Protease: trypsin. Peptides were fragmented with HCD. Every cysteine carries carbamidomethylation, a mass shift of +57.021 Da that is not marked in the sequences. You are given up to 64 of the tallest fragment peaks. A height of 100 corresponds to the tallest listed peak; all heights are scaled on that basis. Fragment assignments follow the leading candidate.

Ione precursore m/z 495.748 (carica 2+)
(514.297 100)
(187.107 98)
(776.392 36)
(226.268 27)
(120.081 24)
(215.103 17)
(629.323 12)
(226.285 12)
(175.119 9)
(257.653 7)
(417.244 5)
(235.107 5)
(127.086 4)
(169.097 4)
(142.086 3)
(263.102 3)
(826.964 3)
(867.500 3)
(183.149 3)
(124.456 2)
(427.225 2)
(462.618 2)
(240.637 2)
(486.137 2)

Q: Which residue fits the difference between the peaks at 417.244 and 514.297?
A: The interval measures 97.053 and matches proline (P), residue mass 97.053.

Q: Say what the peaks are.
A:
  120.081 imm(F)
  175.119 y1
  187.107 a2
  215.103 b2
  235.107 int(FD-CO)
  257.653 y4++
  263.102 int(FD)
  417.244 y3
  514.297 y4
  629.323 y5
  776.392 y6

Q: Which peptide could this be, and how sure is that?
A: DVFDPLER, probability 99%

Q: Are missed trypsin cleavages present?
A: None present.

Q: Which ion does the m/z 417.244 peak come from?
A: mz=417.244; ion=y3; description=the last 3 residues (LER), charge 1+